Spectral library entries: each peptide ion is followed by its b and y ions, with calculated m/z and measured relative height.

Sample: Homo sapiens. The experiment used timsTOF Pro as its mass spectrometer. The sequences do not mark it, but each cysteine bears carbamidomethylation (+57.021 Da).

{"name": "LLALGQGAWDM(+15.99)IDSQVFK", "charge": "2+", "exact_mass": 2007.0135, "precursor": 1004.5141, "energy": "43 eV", "MZ": [227.18, 294.18, 298.21, 393.25, 411.30, 468.32, 596.38, 608.34, 653.40, 723.37, 724.44, 836.45, 910.51, 983.49, 1025.54, 1098.51, 1284.59, 1285.66, 1355.63, 1400.69, 1412.65, 1540.71], "relInt": [75, 57, 52, 80, 79, 24, 63, 56, 100, 25, 71, 26, 71, 26, 13, 24, 56, 11, 33, 85, 62, 57], "ion": ["b2", "y2", "b3", "y3", "b4", "b5", "b6", "y5", "b7", "y6", "b8", "y7", "b9", "y8", "b10", "y9", "y10", "b12", "y11", "b13", "y12", "y13"]}

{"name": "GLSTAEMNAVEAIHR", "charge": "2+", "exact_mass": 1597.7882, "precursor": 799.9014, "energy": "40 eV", "MZ": [312.18, 359.19, 430.23, 496.30, 559.27, 625.34, 724.41, 795.45, 804.36, 875.39, 909.49, 1040.53, 1169.57, 1240.61], "relInt": [51, 65, 43, 21, 56, 100, 81, 83, 12, 20, 41, 63, 9, 28], "ion": ["y2", "b4", "b5", "y4", "b6", "y5", "y6", "y7", "b8", "b9", "y8", "y9", "y10", "y11"]}

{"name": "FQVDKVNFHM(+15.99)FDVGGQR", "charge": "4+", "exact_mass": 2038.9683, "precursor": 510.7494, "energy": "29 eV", "MZ": [276.13, 303.18, 360.20, 375.20, 417.22, 463.21, 490.23, 516.29, 531.74, 558.29, 618.32, 631.32, 662.30, 711.83, 717.39, 778.38, 831.44, 925.42, 978.50, 1062.48], "relInt": [19, 33, 43, 9, 100, 17, 11, 29, 27, 24, 20, 27, 33, 28, 26, 55, 25, 44, 18, 25], "ion": ["b2", "y2", "y3", "b3", "y4", "y8(2+)", "b4", "y5", "y9(2+)", "b9(2+)", "b5", "y6", "y11(2+)", "y12(2+)", "b6", "y7", "b7", "y8", "b8", "y9"]}

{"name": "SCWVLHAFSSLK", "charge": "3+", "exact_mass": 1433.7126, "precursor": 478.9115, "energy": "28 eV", "MZ": [248.07, 260.20, 347.23, 395.22, 434.15, 434.26, 451.76, 501.29, 581.33, 594.33, 646.30, 652.37, 674.35, 789.43, 902.51, 1001.58], "relInt": [35, 8, 7, 99, 38, 23, 68, 100, 6, 33, 17, 35, 57, 27, 47, 28], "ion": ["b2", "y2", "y3", "y7(2+)", "b3", "y4", "y8(2+)", "y9(2+)", "y5", "y10(2+)", "b5", "y6", "y11(2+)", "y7", "y8", "y9"]}